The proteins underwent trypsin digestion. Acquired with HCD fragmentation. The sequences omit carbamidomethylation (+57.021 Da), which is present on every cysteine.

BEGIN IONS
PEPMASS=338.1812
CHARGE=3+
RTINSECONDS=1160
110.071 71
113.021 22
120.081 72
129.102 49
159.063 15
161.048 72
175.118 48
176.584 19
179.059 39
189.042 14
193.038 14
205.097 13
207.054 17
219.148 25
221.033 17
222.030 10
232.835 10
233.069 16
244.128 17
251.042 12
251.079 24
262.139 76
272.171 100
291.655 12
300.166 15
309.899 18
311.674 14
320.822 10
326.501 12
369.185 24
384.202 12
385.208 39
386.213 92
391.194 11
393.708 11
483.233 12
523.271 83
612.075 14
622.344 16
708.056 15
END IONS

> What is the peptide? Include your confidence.
DKFVHNPR, very high

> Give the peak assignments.
175.118 is y1, 272.171 is y2, 386.213 is y3, 523.271 is y4, 262.139 is y4^2, 622.344 is y5, 311.674 is y5^2, 385.208 is y6^2, 244.128 is b2, 391.194 is b3, 369.185 is y3-NH3, 384.202 is internal-FVH, 110.071 is immonium H, 120.081 is immonium F